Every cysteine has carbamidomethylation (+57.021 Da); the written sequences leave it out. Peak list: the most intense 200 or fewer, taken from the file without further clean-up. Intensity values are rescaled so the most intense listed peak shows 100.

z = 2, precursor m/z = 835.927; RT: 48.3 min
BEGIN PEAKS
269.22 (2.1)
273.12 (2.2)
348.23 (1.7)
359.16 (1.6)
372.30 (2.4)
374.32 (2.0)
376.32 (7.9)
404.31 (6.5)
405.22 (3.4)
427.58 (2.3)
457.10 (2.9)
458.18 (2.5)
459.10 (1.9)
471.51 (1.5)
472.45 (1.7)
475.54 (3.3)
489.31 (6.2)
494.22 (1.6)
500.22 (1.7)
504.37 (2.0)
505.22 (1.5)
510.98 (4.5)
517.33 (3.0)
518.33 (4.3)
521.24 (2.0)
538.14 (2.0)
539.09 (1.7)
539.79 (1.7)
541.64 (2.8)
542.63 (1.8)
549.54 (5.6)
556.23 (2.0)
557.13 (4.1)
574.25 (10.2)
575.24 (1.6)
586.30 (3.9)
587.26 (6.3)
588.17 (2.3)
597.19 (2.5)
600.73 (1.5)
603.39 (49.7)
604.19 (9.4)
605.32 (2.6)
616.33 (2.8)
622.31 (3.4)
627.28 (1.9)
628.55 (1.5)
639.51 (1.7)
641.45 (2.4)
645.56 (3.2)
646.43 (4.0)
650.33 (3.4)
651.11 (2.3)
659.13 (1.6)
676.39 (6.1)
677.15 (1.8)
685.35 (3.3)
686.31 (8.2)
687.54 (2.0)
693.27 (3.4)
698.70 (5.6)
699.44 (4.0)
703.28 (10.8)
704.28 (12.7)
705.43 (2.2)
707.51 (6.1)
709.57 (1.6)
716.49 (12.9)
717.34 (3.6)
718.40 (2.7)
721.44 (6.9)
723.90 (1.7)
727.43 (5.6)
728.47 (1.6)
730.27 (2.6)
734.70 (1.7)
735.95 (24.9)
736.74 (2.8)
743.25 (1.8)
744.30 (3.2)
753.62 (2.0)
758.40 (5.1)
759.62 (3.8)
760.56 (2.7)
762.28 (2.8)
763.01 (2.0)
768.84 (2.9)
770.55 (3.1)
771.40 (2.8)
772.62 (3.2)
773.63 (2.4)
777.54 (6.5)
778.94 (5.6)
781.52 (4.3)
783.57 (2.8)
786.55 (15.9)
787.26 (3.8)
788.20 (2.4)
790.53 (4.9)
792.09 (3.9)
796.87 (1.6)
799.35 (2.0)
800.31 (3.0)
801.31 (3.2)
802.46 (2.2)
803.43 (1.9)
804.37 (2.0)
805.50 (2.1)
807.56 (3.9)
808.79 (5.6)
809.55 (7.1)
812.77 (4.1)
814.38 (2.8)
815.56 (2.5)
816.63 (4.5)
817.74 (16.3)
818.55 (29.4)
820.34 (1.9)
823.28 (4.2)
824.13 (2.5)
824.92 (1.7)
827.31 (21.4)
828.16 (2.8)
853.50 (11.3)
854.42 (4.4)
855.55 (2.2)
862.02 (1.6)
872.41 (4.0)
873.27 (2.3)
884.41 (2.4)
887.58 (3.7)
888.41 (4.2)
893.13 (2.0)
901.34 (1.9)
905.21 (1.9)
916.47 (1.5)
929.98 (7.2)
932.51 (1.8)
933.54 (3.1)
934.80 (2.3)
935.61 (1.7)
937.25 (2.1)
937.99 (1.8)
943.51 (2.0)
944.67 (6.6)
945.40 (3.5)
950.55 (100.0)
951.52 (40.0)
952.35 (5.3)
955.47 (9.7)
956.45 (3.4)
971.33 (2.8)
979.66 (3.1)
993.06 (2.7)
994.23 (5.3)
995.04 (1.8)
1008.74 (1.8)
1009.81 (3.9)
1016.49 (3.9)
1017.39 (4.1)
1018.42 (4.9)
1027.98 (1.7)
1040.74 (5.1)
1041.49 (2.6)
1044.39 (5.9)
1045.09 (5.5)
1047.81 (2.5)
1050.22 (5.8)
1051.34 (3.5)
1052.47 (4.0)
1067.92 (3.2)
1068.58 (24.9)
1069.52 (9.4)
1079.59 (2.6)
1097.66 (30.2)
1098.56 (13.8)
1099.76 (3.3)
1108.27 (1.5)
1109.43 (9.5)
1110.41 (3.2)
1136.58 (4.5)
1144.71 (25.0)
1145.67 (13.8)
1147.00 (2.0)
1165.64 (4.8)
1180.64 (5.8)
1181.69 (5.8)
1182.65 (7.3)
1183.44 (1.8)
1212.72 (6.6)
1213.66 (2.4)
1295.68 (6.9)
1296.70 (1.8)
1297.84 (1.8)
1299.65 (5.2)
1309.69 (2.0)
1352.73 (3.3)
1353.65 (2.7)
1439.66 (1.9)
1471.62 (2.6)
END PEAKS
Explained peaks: 372.30 (b4); 376.32 (y4); 489.31 (y5); 574.25 (b6); 575.24 (b6 iso1); 603.39 (y6); 699.44 (y7-NH3); 703.28 (b7-H2O); 704.28 (b7-NH3); 705.43 (b7-NH3 iso1); 716.49 (y7); 717.34 (y7 iso1); 721.44 (b7); 735.95 (y14++); 786.55 (y15++); 818.55 (b8); 827.31 (parent-H2O++); 853.50 (y8); 854.42 (y8 iso1); 933.54 (y9-NH3); 950.55 (y9); 951.52 (y9 iso1); 955.47 (b9); 956.45 (b9 iso1); 1068.58 (b10); 1069.52 (b10 iso1); 1079.59 (y10-H2O); 1097.66 (y10); 1098.56 (y10 iso1); 1165.64 (b11-NH3); 1182.65 (b11); 1212.72 (y11); 1213.66 (y11 iso1); 1295.68 (b12); 1296.70 (b12 iso1); 1299.65 (y12); 1352.73 (b13); 1353.65 (b13 iso1)
Ranked matches:
#1 VTGNSDFPHINLGSGR, confident
PTMs: none
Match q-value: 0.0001
Order not fixed by the main ion series: G3-N4, S14-R16

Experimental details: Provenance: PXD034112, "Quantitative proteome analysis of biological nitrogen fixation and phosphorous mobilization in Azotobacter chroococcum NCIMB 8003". Recorded for this sample: organism: Azotobacter chroococcum; strain: NCIMB 8003; material: cells. The proteins were cleaved with trypsin. Fragmentation: CID; instrument: Orbitrap Fusion. Expect fragment mass errors of up to 0.5 m/z.